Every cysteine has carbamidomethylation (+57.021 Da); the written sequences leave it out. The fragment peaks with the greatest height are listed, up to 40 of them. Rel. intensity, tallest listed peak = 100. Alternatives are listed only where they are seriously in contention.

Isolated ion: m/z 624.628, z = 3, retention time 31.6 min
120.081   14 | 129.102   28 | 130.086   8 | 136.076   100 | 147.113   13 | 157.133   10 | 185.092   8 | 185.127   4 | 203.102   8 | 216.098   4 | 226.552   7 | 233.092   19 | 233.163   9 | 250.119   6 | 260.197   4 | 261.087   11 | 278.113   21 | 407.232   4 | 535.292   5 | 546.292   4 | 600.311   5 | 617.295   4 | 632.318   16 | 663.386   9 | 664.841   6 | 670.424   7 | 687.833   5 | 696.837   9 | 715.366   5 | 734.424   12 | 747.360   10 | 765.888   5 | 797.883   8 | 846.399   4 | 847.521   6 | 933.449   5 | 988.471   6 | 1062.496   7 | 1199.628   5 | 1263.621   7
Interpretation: YNTTEGDDELAKQM[+15.9949]IK
Reliability: 99%
PTMs: oxidation on M14; Theoretical neutral mass: 1870.8619 Da; Explained intensity: 81%; Bonds covered: 11 of 15; Source protein: Transcriptional regulator with HTH domain and aminotransferase domain (Ferpe_0343, H9UAE1)
Peak identities: 136.076 -> imm. Y | 129.102 -> y1-H2O | 278.113 -> b2 | 632.318 -> y11 2+ | 147.113 -> y1 | 734.424 -> y6 | 261.087 -> b2-NH3 | 157.133 -> internal-LA-CO | 747.360 -> y13 2+ | 696.837 -> y12 2+ | 663.386 -> y5 | 797.883 -> y14 2+ | 130.086 -> y1-NH3 | 203.102 -> internal-TT | 185.092 -> internal-TT-H2O | 1263.621 -> y11 | 670.424 -> y6-CH4SO | 250.119 -> a2 | 664.841 -> y12-CH4SO 2+ | 535.292 -> y4 | 765.888 -> y14-CH4SO 2+ | 715.366 -> y13-CH4SO 2+ | 1199.628 -> y11-CH4SO | 687.833 -> y12-H2O 2+ | 216.098 -> internal-NT | 185.127 -> internal-LA | 546.292 -> y9 2+ | 846.399 -> y15-NH3 2+ | 407.232 -> y3 | 260.197 -> y2

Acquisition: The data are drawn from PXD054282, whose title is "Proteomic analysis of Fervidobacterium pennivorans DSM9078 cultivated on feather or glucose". This sample is of Fervidobacterium pennivorans DSM 9078 origin. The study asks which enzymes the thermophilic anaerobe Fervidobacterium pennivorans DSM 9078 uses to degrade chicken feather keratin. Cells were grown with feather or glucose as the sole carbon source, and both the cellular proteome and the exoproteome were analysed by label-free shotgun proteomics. Sample details: strain: DSM 9078; genome: CP003260. Proteins were digested with trypsin. Mass spectrometer: Orbitrap Exploris 480.